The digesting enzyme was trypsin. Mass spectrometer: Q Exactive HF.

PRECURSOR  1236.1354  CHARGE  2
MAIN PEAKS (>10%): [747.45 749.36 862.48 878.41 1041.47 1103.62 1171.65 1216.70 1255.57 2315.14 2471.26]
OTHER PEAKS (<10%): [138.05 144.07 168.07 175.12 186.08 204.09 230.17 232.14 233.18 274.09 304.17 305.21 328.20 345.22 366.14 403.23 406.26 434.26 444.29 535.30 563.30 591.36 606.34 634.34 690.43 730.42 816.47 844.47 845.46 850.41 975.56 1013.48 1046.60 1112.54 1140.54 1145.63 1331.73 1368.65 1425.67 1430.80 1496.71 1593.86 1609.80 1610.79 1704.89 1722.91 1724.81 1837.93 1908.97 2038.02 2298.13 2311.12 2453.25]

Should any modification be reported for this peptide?
Yes, record a TMTpro tag on the N-terminus and deamidation on N13.

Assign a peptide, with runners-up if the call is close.
[TMTpro]-EEADEYVDIGALN[Deamidated]GVFVLGR, secure, 99%

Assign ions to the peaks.
mz,ion
175.12,y1
232.14,y2
345.22,y3
444.29,y4
591.36,y5
690.43,y6
747.45,y7
862.48,y8
975.56,y9
1046.60,y10
1103.62,y11
1216.70,y12
1331.73,y13
1430.80,y14
1593.86,y15
1722.91,y16
1837.93,y17
1908.97,y18
2038.02,y19
434.26,b1
563.30,b2
634.34,b3
749.36,b4
878.41,b5
1041.47,b6
1140.54,b7
1255.57,b8
1368.65,b9
1425.67,b10
1496.71,b11
1609.80,b12
1724.81,b13
328.20,y3-NH3
730.42,y7-NH3
845.46,y8-NH3
1704.89,y16-H2O
406.26,a1
535.30,a2
606.34,a3
850.41,a5
1013.48,a6
1112.54,a7
2471.26,prec
304.17,internal-GVF
403.23,internal-GVFV
305.21,whole tag
1610.79,b12 13C